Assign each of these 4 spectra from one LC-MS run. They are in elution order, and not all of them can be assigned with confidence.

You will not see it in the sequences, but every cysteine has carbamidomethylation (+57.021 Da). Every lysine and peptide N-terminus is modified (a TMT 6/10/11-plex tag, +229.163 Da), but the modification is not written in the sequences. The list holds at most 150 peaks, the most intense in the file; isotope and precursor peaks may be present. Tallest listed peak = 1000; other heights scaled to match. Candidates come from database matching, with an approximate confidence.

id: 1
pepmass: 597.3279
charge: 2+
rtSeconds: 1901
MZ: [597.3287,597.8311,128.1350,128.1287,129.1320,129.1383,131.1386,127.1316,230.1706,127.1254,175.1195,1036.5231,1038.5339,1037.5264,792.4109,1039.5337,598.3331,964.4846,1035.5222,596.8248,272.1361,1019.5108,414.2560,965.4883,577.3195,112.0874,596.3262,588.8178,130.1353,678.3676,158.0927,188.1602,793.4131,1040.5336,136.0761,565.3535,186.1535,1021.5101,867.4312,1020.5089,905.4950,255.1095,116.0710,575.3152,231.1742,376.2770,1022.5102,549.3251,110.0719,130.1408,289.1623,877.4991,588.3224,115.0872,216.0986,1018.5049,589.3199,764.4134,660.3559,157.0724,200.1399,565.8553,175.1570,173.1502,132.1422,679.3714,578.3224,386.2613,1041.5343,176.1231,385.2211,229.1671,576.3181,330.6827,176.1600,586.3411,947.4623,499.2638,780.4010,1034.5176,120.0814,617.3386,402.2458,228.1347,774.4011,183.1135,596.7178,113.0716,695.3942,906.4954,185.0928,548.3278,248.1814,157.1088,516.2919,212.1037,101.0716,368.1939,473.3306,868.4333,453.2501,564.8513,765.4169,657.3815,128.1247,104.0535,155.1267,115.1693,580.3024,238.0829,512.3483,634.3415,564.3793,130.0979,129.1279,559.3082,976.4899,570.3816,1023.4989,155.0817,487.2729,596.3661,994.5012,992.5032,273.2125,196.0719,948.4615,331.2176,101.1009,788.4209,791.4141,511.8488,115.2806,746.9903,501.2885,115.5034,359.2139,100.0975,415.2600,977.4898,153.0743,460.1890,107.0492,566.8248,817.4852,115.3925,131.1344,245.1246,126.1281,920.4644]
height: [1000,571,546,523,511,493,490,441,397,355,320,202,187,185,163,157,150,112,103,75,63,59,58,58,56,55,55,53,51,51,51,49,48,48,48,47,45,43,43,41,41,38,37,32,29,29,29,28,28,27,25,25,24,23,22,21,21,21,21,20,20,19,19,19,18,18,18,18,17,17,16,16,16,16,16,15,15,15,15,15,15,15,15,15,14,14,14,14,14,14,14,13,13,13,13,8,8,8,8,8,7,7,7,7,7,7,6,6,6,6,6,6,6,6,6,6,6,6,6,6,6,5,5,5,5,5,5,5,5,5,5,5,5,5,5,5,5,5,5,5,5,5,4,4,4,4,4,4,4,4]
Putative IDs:
1. PSYTNLNR - 70%
2. PSYTNINR - 25%
The I/L forms fit the peaks equally well.
Measured neutral mass: 1192.641 Da
Peak identities (top candidate):
- imm R-17, 112.0874
- reporter ion, 126.1281
- reporter ion, 127.1254
- reporter ion, 127.1316
- reporter ion, 128.1247
- reporter ion, 128.1287
- reporter ion, 128.1350
- reporter ion, 129.1279
- reporter ion, 129.1320
- reporter ion, 129.1383
- reporter ion, 130.1353
- reporter ion, 130.1408
- reporter ion, 131.1344
- reporter ion, 131.1386
- reporter ion iso1, 132.1422
- imm Y, 136.0761
- y1-18, 157.1088
- y1-17, 158.0927
- y1, 175.1195
- y1 iso1, 176.1231
- tag ion, 230.1706
- tag ion iso1, 231.1742
- y2-17, 272.1361
- y2, 289.1623
- y3-17, 385.2211
- a2, 386.2613
- y3, 402.2458
- b2, 414.2560
- b2 iso1, 415.2600
- y4-17, 499.2638
- y4, 516.2919
- a3, 549.3251
- b3-18, 559.3082
- b3, 577.3195
- b3 iso1, 578.3224
- precursor-18^2+, 588.3224
- precursor-17^2+, 588.8178
- precursor-17^2+ iso1, 589.3199
- precursor^2+, 597.3287
- precursor^2+ iso1, 597.8311
- precursor^2+ iso2, 598.3331
- y5, 617.3386
- b4-18, 660.3559
- b4, 678.3676
- b4 iso1, 679.3714
- a5, 764.4134
- a5 iso1, 765.4169
- b5-18, 774.4011
- y6, 780.4010
- b5, 792.4109
- b5 iso1, 793.4131
- y7, 867.4312
- y7 iso1, 868.4333
- a6, 877.4991
- b6, 905.4950
- b6 iso1, 906.4954

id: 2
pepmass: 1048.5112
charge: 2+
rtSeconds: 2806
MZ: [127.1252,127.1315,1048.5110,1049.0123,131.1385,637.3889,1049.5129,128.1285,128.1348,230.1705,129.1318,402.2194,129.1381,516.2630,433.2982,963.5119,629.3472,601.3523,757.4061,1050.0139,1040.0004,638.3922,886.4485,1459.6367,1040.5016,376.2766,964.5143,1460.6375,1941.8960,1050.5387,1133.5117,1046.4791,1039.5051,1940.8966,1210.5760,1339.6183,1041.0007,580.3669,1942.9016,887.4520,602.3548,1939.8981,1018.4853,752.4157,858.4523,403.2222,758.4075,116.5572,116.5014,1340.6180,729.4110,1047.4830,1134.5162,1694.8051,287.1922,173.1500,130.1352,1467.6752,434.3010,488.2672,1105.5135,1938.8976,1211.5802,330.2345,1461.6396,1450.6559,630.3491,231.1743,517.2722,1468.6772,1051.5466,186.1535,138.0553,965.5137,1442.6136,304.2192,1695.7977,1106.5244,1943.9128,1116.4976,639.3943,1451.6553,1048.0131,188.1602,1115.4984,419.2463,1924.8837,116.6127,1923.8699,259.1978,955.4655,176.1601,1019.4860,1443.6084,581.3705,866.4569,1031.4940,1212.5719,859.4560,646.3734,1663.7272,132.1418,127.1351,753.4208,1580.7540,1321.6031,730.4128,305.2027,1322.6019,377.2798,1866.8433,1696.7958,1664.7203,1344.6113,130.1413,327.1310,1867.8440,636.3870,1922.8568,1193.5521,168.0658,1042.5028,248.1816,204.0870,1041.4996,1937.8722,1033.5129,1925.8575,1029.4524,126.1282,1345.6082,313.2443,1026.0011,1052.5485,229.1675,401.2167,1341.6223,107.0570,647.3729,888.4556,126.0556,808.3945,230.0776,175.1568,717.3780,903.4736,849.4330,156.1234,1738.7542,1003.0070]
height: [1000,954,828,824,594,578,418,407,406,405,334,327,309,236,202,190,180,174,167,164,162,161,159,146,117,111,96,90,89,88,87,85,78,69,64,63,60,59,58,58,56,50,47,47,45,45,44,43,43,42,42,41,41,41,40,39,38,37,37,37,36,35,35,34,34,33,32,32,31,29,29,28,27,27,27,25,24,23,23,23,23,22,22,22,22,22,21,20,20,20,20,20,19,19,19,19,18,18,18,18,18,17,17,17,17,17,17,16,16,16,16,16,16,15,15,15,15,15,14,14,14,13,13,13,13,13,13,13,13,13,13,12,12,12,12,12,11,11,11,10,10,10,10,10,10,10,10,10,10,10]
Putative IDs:
1. GDNIQECSPNDGFGK - 75%
Measured neutral mass: 2095.008 Da
Peak identities:
- reporter ion, 126.1282
- reporter ion, 127.1252
- reporter ion, 127.1315
- reporter ion, 127.1351
- reporter ion, 128.1285
- reporter ion, 128.1348
- reporter ion, 129.1318
- reporter ion, 129.1381
- reporter ion, 130.1352
- reporter ion, 130.1413
- reporter ion, 131.1385
- reporter ion iso1, 132.1418
- internal DN, 230.0776
- tag ion, 230.1705
- tag ion iso1, 231.1743
- a1, 259.1978
- b1, 287.1922
- internal PND, 327.1310
- y1, 376.2766
- y1 iso1, 377.2798
- b2, 402.2194
- b2 iso1, 403.2222
- y2, 433.2982
- y2 iso1, 434.3010
- a3, 488.2672
- b3, 516.2630
- y3, 580.3669
- y3 iso1, 581.3705
- a4, 601.3523
- a4 iso1, 602.3548
- b4, 629.3472
- b4 iso1, 630.3491
- y4, 637.3889
- y4 iso1, 638.3922
- y4 iso2, 639.3943
- a5, 729.4110
- a5 iso1, 730.4128
- y5, 752.4157
- y5 iso1, 753.4208
- b5, 757.4061
- b5 iso1, 758.4075
- y6-17, 849.4330
- a6, 858.4523
- a6 iso1, 859.4560
- y6, 866.4569
- b6, 886.4485
- b6 iso1, 887.4520
- b6 iso2, 888.4556
- y7, 963.5119
- y7 iso1, 964.5143
- y7 iso2, 965.5137
- a7, 1018.4853
- a7 iso1, 1019.4860
- b7-17, 1029.4524
- y8-17, 1033.5129
- precursor-18^2+, 1039.5051
- precursor-17^2+, 1040.0004
- precursor-17^2+ iso1, 1040.5016
- precursor-17^2+ iso2, 1041.0007
- precursor-17^2+ iso3, 1041.4996
- b7, 1046.4791
- b7 iso1, 1047.4830
- precursor^2+, 1048.5110
- precursor^2+ iso1, 1049.0123
- precursor^2+ iso2, 1049.5129
- precursor^2+ iso3, 1050.0139
- y8, 1050.5387
- y8 iso1, 1051.5466
- y8 iso2, 1052.5485
- a8, 1105.5135
- a8 iso1, 1106.5244
- b8-18, 1115.4984
- b8-18 iso1, 1116.4976
- b8, 1133.5117
- b8 iso1, 1134.5162
- y9-17, 1193.5521
- y9, 1210.5760
- y9 iso1, 1211.5802
- y10-18, 1321.6031
- y10-18 iso1, 1322.6019
- y10, 1339.6183
- y10 iso1, 1340.6180
- y10 iso2, 1341.6223
- b10, 1344.6113
- b10 iso1, 1345.6082
- b11-17, 1442.6136
- b11-17 iso1, 1443.6084
- y11-17, 1450.6559
- y11-17 iso1, 1451.6553
- b11, 1459.6367
- b11 iso1, 1460.6375
- b11 iso2, 1461.6396
- y11, 1467.6752
- y11 iso1, 1468.6772
- y12, 1580.7540
- b13, 1663.7272
- b13 iso1, 1664.7203
- y13, 1694.8051
- y13 iso1, 1695.7977
- y13 iso2, 1696.7958

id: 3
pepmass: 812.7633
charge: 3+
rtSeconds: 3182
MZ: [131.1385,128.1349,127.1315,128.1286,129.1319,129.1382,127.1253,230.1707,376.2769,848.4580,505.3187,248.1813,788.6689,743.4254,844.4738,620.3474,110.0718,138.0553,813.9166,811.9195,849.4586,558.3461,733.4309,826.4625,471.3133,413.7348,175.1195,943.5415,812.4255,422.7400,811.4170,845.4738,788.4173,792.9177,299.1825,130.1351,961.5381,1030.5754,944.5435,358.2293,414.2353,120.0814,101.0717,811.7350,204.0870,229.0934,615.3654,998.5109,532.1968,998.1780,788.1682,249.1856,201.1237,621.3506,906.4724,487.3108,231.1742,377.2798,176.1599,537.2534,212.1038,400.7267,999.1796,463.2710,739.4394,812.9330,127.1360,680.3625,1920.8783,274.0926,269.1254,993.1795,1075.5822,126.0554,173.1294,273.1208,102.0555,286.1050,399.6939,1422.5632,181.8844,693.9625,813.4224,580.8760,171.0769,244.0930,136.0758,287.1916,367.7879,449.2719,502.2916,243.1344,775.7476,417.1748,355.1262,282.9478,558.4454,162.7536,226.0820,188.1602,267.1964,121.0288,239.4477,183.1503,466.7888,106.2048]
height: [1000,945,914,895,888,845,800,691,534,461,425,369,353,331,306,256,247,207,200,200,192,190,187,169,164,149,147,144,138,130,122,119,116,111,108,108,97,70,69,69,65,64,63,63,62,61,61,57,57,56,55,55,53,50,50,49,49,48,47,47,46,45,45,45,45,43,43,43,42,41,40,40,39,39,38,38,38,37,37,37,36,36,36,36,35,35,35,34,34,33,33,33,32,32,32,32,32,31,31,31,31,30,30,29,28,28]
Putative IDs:
1. GALSGQTVSSENNIDIDEK isolated at M+1 - 98%
Calculated mass: 2434.2593 Da; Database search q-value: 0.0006; Organism: Oreochromis niloticus; Measured neutral mass: 2435.268 Da (M+1 peak); Residues whose order the peaks leave open: S10-N12
Peak identities:
- imm Q, 101.0717
- imm E, 102.0555
- reporter ion, 127.1253
- reporter ion, 127.1315
- reporter ion, 127.1360
- reporter ion, 128.1286
- reporter ion, 128.1349
- reporter ion, 129.1319
- reporter ion, 129.1382
- reporter ion, 130.1351
- reporter ion, 131.1385
- internal LS-28, 173.1294
- internal LS, 201.1237
- internal EN-18, 226.0820
- internal NN, 229.0934
- tag ion, 230.1707
- tag ion iso1, 231.1742
- internal EN, 244.0930
- internal SGQ, 273.1208
- b1, 287.1916
- b2, 358.2293
- y1, 376.2769
- y1 iso1, 377.2798
- b3, 471.3133
- y2-18, 487.3108
- y2, 505.3187
- b4, 558.3461
- b5, 615.3654
- y3, 620.3474
- y3 iso1, 621.3506
- y4, 733.4309
- b6, 743.4254
- precursor^3+, 812.4255
- b7-18, 826.4625
- b7, 844.4738
- b7 iso1, 845.4738
- y5, 848.4580
- y5 iso1, 849.4586
- b8, 943.5415
- b8 iso1, 944.5435
- y6, 961.5381
- b9, 1030.5754
- y7, 1075.5822

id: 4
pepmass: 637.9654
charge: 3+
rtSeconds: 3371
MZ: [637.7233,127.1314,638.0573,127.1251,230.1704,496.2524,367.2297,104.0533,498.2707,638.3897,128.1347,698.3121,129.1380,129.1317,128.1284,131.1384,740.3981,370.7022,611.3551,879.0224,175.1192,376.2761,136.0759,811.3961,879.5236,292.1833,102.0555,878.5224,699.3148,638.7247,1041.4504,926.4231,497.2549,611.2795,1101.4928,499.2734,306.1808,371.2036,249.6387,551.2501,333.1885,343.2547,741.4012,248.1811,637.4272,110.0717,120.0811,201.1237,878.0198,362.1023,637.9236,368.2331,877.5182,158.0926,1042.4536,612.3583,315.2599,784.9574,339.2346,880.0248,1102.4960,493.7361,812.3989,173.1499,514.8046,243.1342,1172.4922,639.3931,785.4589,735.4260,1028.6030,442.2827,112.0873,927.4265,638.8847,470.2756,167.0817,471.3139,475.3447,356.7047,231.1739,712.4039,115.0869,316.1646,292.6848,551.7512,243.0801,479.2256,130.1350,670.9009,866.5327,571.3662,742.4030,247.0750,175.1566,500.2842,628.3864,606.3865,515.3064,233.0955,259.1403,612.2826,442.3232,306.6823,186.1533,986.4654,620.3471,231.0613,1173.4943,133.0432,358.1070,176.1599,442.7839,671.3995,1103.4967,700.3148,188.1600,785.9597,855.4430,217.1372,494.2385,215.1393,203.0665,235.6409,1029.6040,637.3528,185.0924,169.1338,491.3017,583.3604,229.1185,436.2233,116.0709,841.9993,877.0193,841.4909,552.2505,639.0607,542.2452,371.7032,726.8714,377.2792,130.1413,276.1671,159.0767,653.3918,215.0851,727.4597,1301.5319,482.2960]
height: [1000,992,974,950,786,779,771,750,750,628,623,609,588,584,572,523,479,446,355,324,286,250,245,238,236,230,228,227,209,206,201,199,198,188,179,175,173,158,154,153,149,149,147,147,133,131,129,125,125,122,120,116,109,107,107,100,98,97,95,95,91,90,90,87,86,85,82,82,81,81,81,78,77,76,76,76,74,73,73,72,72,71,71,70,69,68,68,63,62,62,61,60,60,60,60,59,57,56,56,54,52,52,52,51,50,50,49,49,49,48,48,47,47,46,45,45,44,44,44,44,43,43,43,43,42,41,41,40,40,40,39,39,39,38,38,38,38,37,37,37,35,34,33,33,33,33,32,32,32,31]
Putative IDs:
1. HMLEMN(deam)DLSDYGTR - 99%
Calculated mass: 1910.8705 Da; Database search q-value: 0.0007; Organism: Oreochromis niloticus; Measured neutral mass: 1910.874 Da; Residues whose order the peaks leave open: none
Peak identities:
- imm E, 102.0555
- imm M, 104.0533
- imm H, 110.0717
- imm R-17, 112.0873
- reporter ion, 127.1251
- reporter ion, 127.1314
- reporter ion, 128.1284
- reporter ion, 128.1347
- reporter ion, 129.1317
- reporter ion, 129.1380
- reporter ion, 130.1350
- reporter ion, 130.1413
- reporter ion, 131.1384
- imm Y, 136.0759
- y1-17, 158.0926
- internal GT, 159.0767
- y1, 175.1192
- internal LS, 201.1237
- internal SD, 203.0665
- internal LE-28, 215.1393
- internal DL, 229.1185
- tag ion, 230.1704
- internal N(deam)D, 231.0613
- tag ion iso1, 231.1739
- internal LE, 243.1342
- internal MN(deam), 247.0750
- b2^2+, 249.6387
- y2-17, 259.1403
- y2, 276.1671
- b3^2+, 306.1808
- b3^2+ iso1, 306.6823
- y3-17, 316.1646
- y3, 333.1885
- a1, 339.2346
- internal MN(deam)D, 362.1023
- b1, 367.2297
- b1 iso1, 368.2331
- b4^2+, 370.7022
- b4^2+ iso1, 371.2036
- b4^2+ iso2, 371.7032
- b5^2+, 436.2233
- a2, 470.2756
- y4-17, 479.2256
- b6^2+, 493.7361
- b6^2+ iso1, 494.2385
- y4, 496.2524
- y4 iso1, 497.2549
- b2, 498.2707
- b2 iso1, 499.2734
- b7-18^2+, 542.2452
- b7^2+, 551.2501
- b7^2+ iso1, 551.7512
- b7^2+ iso2, 552.2505
- a3, 583.3604
- y5, 611.2795
- b3, 611.3551
- y5 iso1, 612.2826
- b3 iso1, 612.3583
- y6, 698.3121
- y6 iso1, 699.3148
- y6 iso2, 700.3148
- a4, 712.4039
- b4, 740.3981
- b4 iso1, 741.4012
- b4 iso2, 742.4030
- y7, 811.3961
- y7 iso1, 812.3989
- y8, 926.4231
- y8 iso1, 927.4265
- b6, 986.4654
- y9, 1041.4504
- y9 iso1, 1042.4536
- b7, 1101.4928
- b7 iso1, 1102.4960
- b7 iso2, 1103.4967
- y10, 1172.4922
- y10 iso1, 1173.4943
- y11, 1301.5319

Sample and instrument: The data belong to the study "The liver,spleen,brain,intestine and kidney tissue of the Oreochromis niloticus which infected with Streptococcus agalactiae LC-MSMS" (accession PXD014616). The sample was prepared from Oreochromis niloticus niloticus. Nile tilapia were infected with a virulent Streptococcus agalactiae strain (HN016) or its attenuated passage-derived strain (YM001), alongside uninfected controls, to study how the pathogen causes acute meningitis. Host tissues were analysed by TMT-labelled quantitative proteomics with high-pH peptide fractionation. Conditions of this sample: fraction: 5. Enzyme used for proteolysis: trypsin. Note that the data were acquired on Q Exactive with HCD fragmentation.